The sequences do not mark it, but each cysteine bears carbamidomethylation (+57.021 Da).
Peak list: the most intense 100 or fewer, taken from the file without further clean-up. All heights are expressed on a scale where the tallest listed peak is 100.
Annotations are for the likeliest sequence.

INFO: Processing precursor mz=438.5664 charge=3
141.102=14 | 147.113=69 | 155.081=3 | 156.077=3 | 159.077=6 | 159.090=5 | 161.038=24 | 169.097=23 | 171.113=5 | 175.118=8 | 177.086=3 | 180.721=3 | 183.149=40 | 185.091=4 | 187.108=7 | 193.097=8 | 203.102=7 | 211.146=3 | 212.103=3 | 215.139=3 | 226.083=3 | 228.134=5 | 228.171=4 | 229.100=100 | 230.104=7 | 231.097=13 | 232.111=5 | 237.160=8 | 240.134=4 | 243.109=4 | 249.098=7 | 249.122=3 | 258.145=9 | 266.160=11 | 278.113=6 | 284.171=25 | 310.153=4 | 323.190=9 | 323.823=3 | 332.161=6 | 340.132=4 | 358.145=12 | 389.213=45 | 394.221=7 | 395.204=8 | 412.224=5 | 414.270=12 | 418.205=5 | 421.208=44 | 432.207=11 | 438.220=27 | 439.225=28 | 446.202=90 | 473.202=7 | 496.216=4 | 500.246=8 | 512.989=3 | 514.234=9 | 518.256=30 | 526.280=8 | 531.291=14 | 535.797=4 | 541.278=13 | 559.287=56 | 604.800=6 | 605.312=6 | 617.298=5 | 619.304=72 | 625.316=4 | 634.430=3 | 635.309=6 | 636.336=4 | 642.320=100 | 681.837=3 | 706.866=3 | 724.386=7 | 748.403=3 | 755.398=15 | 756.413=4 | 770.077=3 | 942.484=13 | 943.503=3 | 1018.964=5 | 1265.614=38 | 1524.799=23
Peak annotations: 141.102 = a2, 147.113 = y1, 169.097 = b2, 266.160 = y2-H2O, 284.171 = y2, 332.161 = b3, 394.221 = y3-H2O, 395.204 = y3-NH3, 412.224 = y3, 418.205 = a4, 446.202 = b4, 496.216 = int. TEQH, 531.291 = a5, 541.278 = y4, 559.287 = b5, 642.320 = y5, 755.398 = y6
Best hit: PAYNIITEQHK (prob. 99%)
PTMs: none
Monoisotopic mass: 1312.6776 Da
Intensity explained: 37%
Backbone bonds with an ion: 9 of 10
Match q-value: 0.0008
Neutral mass: 1312.677 Da

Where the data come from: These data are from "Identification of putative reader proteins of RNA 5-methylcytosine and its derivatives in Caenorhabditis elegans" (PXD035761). In terms of species, the sample is from Caenorhabditis elegans. Experimental condition: material: whole worm lysate, RNA bait pulldown; time: gravid adult; medium: NGM plates with E. coli HB101. Digestion: trypsin. The experiment used Q Exactive as its mass spectrometer. Peaks come from MaxQuant's processed lists, in which most multiply charged fragments are given as 1+.